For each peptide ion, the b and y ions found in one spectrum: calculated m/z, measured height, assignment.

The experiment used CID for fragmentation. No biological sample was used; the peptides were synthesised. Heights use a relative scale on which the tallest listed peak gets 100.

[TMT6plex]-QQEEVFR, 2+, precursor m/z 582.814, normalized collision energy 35
175.119(18) y1
322.187(7) y2
358.229(27) b1
404.203(4) y6++
421.256(59) y3
486.287(19) b2
550.298(59) y4
615.330(51) b3
679.341(11) y5
744.373(100) b4
807.400(27) y6
843.441(88) b5
990.509(57) b6

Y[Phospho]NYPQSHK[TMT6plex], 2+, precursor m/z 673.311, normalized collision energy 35
358.080(25) b2
364.716(1) y4++
376.276(27) y1
413.243(100) y5++
485.676(10) b7++
494.774(46) y6++
513.335(25) y2
521.143(29) b3
551.796(4) y7++
600.367(34) y3
618.196(2) b4
728.425(7) y4
746.255(1) b5
825.478(65) y5
833.287(2) b6
970.345(9) b7
988.541(7) y6

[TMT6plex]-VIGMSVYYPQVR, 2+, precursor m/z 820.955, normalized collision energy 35
274.187(1) y2
329.239(49) b1
442.323(29) b2
499.344(60) b3
630.385(26) b4
656.840(1) y11++
662.362(20) y5
717.417(34) b5
825.425(7) y6
924.494(20) y7
979.548(60) b7
1011.526(49) y8
1142.612(83) b8
1199.588(87) y10
1312.672(100) y11
1367.723(4) b10
1466.792(7) b11

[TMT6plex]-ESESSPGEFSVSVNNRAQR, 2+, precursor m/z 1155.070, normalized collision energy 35
359.213(6) b1
374.215(4) y3
446.245(6) b2
530.316(3) y4
565.805(3) y10++
575.287(33) b3
639.339(5) y11++
644.359(10) y5
662.319(14) b4
732.371(5) y13++
749.352(35) b5
758.402(6) y6
780.898(6) y14++
824.414(9) y15++
846.404(9) b6
857.470(13) y7
867.930(42) y16++
903.426(8) b7
932.451(12) y17++
944.502(12) y8
968.466(15) b16++
975.967(100) y18++
1003.984(13) b17++
1032.468(49) b8
1043.570(6) y9
1068.014(35) b18++
1130.603(27) y10
1179.537(14) b9
1266.569(13) b10
1277.671(29) y11
1365.637(12) b11
1406.714(4) y12
1452.669(6) b12
1463.735(6) y13
1551.738(13) b13
1560.788(13) y14
1647.820(5) y15
1665.781(5) b14
1734.852(14) y16
1779.823(3) b15
1935.925(9) b16
1950.926(1) y18

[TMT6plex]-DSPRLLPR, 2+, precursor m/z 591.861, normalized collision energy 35
175.119(2) y1
272.172(5) y2
343.195(1) b4++
345.197(25) b1
376.250(8) y6++
385.256(2) y3
399.737(2) b5++
419.767(100) y7++
432.229(4) b2
456.279(6) b6++
498.340(9) y4
504.806(10) b7++
529.282(4) b3
654.441(3) y5
685.383(5) b4
751.494(4) y6
798.467(3) b5
838.526(19) y7
911.551(4) b6
1008.604(5) b7

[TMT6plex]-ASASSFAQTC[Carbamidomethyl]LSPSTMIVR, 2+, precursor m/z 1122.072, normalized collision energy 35
387.271(4) y3
388.239(18) b2
459.276(18) b3
502.284(2) y9++
518.312(10) y4
546.308(24) b4
619.360(6) y5
632.823(4) y11++
633.341(34) b5
706.392(4) y6
732.371(4) y13++
780.409(42) b6
803.444(100) y7
805.905(4) y14++
849.421(2) y15++
851.446(46) b7
890.476(72) y8
892.937(8) y16++
971.972(4) y18++
979.505(66) b8
1003.560(24) y9
1080.552(44) b9
1163.591(48) y10
1240.583(24) b10
1264.639(74) y11
1353.667(44) b11
1392.697(46) y12
1440.699(80) b12
1463.734(60) y13
1610.803(32) y14
1624.784(2) b14
1697.835(28) y15
1725.832(2) b15
1784.867(36) y16
1855.904(16) y17
1856.872(8) b16
1942.936(22) y18
1969.956(6) b17

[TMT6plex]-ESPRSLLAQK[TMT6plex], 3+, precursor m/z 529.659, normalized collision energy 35
252.671(1) y2++
350.203(23) b4++
359.213(22) b1
376.276(61) y1
393.719(12) b5++
446.245(17) b2
450.261(7) b6++
504.334(36) y2
506.803(10) b7++
542.322(7) b8++
543.298(6) b3
571.366(12) y8++
575.371(67) y3
606.351(17) b9++
614.882(100) y9++
688.456(23) y4
699.399(1) b4
801.540(9) y5
888.572(13) y6
1012.599(1) b7
1083.636(3) b8
1211.695(1) b9

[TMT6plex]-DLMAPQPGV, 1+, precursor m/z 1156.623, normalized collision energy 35
345.197(8) b1
458.281(15) b2
497.272(4) y5
568.309(4) y6
589.322(41) b3
660.359(100) b4
757.412(5) b5
812.433(2) y8
885.470(87) b6
982.523(2) b7
1039.544(9) b8

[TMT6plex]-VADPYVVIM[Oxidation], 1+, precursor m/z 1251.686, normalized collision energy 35
400.276(3) b2
515.303(79) b3
737.390(10) y6
775.419(16) b5
852.417(1) y7
874.487(54) b6
923.454(1) y8
973.556(74) b7
1086.640(100) b8

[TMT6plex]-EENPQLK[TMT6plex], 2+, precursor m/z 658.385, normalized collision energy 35
357.739(3) y4++
359.213(30) b1
376.276(49) y1
414.761(3) y5++
479.282(1) y6++
488.255(60) b2
489.360(36) y2
602.298(87) b3
617.418(13) y3
699.351(8) b4
714.471(100) y4
827.410(25) b5
828.514(63) y5
940.494(32) b6
957.557(29) y6

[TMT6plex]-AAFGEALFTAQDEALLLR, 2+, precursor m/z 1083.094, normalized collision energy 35
301.207(2) b1
372.244(26) b2
401.287(6) y3
514.371(6) y4
519.313(35) b3
576.334(20) b4
585.408(30) y5
705.377(86) b5
714.451(100) y6
730.909(1) y13++
776.414(88) b6
829.478(18) y7
889.498(88) b7
957.536(21) y8
1028.573(38) y9
1036.567(61) b8
1129.621(61) y10
1137.614(27) b9
1208.651(10) b10
1276.690(87) y11
1336.710(13) b11
1389.774(52) y12
1451.737(70) b12
1460.811(62) y13
1580.779(18) b13
1589.853(13) y14
1646.875(50) y15
1651.817(10) b14
1764.901(12) b15
1793.943(36) y16
1864.980(25) y17
1877.985(8) b16
1991.069(14) b17

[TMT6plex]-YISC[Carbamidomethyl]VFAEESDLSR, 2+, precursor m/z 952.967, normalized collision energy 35
375.235(50) y3
393.234(58) b1
490.262(7) y4
506.318(41) b2
576.780(2) y10++
577.294(40) y5
593.350(21) b3
656.796(2) y11++
706.337(46) y6
753.380(45) b4
835.379(19) y7
852.449(73) b5
906.416(37) y8
999.517(59) b6
1053.485(75) y9
1070.554(49) b7
1152.553(30) y10
1199.597(65) b8
1312.584(33) y11
1328.639(49) b9
1399.616(100) y12
1415.671(9) b10
1512.700(80) y13
1530.698(85) b11
1643.782(10) b12
1730.814(14) b13

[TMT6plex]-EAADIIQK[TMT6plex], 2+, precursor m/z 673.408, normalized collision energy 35
359.213(22) b1
376.276(29) y1
430.250(17) b2
458.787(1) y6++
501.287(15) b3
504.334(28) y2
616.314(100) b4
617.418(44) y3
729.398(37) b5
730.502(77) y4
842.482(28) b6
845.529(22) y5
916.567(20) y6
970.541(23) b7
987.604(32) y7

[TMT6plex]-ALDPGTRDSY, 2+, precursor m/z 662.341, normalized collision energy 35
301.207(1) b1
414.291(1) b2
528.288(6) b8++
529.318(100) b3
571.804(5) b9++
641.289(1) y5
795.363(88) y7